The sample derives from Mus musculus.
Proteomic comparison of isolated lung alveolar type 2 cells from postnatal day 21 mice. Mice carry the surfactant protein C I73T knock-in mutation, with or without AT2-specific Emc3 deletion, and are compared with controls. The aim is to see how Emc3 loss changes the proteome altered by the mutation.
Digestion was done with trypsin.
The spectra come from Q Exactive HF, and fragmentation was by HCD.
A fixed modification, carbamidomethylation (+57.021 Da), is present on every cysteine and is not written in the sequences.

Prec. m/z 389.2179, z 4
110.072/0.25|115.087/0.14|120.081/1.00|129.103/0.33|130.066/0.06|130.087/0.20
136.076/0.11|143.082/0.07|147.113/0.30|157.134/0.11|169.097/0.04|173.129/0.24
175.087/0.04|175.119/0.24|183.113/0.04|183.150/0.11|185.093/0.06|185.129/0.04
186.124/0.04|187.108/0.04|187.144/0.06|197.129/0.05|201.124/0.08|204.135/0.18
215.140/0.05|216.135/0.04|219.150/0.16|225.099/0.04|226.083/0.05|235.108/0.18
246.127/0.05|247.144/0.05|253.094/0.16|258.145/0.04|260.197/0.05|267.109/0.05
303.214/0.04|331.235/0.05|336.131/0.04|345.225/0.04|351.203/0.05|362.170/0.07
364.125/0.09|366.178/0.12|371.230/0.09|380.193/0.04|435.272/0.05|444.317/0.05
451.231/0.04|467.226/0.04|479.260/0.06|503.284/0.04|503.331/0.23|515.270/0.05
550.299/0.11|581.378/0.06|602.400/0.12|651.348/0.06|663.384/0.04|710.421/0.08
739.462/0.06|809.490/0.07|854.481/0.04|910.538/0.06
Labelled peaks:
| m/z | ion |
|---|---|
| 175.119 | y1 +R |
| 303.214 | y2 +K |
| 503.331 | y4 +LS |
| 602.400 | y5 +V |
| 739.462 | y6 +H |
| 854.481 | y7 +D |
| 247.144 | b2 +FV |
| 362.170 | b3 +D |
| 219.150 | a2 |
| 110.072 | immonium H |
| 120.081 | immonium F |
Peptide matches:
* FVDPIQDHVLSKR (0.99)
Elemental formula: C70H112N20O20
Theoretical neutral mass: 1552.8362 Da
Precursor mass error: +4.1 ppm
Intensity explained: 34%
Bonds covered: 8 of 12
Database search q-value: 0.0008
Source protein: Afadin (Afdn, Q9QZQ1)
Probable co-eluting peptide: IDHLALLNEK, 3+, precursor 389.23. Ions: y1 147.113, b3 366.178, b4 479.260, y4 503.284, b5 550.299, b6 663.384